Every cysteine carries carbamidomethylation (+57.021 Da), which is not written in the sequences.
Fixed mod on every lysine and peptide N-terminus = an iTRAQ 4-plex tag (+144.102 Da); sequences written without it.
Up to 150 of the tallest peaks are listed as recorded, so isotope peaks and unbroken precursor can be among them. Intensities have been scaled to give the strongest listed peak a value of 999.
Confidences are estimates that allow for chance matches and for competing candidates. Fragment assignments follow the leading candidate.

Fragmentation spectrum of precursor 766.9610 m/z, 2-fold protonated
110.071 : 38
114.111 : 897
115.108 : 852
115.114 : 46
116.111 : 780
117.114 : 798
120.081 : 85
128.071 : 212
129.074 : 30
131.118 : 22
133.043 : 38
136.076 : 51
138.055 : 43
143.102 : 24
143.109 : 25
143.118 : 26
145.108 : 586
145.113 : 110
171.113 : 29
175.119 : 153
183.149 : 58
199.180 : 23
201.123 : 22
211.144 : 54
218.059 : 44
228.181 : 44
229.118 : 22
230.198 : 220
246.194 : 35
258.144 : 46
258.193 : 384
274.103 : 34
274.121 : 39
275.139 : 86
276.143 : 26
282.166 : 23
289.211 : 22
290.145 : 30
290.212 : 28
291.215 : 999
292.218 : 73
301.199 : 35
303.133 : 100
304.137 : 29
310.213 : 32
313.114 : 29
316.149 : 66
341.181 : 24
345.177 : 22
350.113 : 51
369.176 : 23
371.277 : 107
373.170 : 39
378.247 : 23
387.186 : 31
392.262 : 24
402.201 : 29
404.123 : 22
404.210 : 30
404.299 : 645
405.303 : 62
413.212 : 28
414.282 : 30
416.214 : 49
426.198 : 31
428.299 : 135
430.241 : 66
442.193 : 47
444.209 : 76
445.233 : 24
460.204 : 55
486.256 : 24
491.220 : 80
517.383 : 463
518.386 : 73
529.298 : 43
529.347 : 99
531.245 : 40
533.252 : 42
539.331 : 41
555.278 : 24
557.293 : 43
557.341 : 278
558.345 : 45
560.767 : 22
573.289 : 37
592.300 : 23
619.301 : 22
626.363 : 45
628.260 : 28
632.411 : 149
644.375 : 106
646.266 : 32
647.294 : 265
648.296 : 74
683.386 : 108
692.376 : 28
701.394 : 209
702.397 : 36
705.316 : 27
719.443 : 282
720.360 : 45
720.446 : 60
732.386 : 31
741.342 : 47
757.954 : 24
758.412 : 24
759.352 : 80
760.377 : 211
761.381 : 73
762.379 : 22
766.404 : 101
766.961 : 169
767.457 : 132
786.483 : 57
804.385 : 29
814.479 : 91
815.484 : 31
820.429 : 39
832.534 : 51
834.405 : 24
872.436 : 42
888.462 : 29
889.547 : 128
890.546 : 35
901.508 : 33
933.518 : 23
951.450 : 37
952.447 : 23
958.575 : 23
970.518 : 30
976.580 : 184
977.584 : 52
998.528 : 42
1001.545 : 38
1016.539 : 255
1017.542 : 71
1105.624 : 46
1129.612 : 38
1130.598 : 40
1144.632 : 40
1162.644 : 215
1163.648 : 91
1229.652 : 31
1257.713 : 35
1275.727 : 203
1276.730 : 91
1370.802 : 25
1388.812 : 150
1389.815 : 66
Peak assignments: 291.215 is y1 +K, 404.299 is y2 +I, 517.383 is y3 +I, 632.411 is y4 +D, 719.443 is y5 +S, 832.534 is y6 +I, 889.547 is y7 +G, 976.580 is y8 +S, 1105.624 is y9 +E, 1162.644 is y10 +G, 1275.727 is y11 +L, 258.193 is b1 +I, 371.277 is b2 +L, 428.299 is b3 +G, 557.341 is b4 +E, 644.375 is b5 +S, 701.394 is b6 +G, 814.479 is b7 +I, 901.508 is b8 +S, 1016.539 is b9 +D, 1129.612 is b10 +I, 958.575 is y8-H2O, 1144.632 is y10-H2O, 1257.713 is y11-H2O, 539.331 is b4-H2O, 626.363 is b5-H2O, 683.386 is b6-H2O, 998.528 is b9-H2O, 230.198 is a1, 529.347 is a4, 786.483 is a7, 757.954 is prec-H2O++, 766.961 is prec++, 143.118 is int(LG-CO), 171.113 is int(LG), 201.123 is int(IS), 229.118 is int(DI), 258.144 is int(SGI), 274.103 is int(GES), 316.149 is int(ISD), 345.177 is int(SGIS), 373.170 is int(GISD), 387.186 is int(LGES), 145.108 is intact tag, 114.111 is reporter, 115.108 is reporter, 115.114 is reporter, 116.111 is reporter, 117.114 is reporter, 292.218 is y1 M+1, 405.303 is y2 M+1, 518.386 is y3 M+1, 558.345 is b4 M+1, 702.397 is b6 M+1, 720.446 is y5 M+1, 767.457 is prec++ M+1, 815.484 is b7 M+1, 890.546 is y7 M+1, 977.584 is y8 M+1, 1017.542 is b9 M+1, 1163.648 is y10 M+1, 1276.730 is y11 M+1
Best hit: ILGESGISDIIK, 99%
Modified residues: only the fixed ones | Formula: C63[13C]6H121N15[15N]2O21 | Theoretical neutral mass: 1531.9065 Da | Intensity explained: 72% | Cleavages seen: 11 of 11 | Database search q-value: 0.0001 | Taxon: Mus musculus | Peptide ends: one end was not made by the enzyme | Residues the ladder does not order: none

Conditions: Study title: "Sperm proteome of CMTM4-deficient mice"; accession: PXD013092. Material from Mus musculus was analysed. Experimental condition: material: sperm; itraq mix: Cmtm4 knockout and wild type. Proteins were digested with trypsin. Recorded on Q Exactive.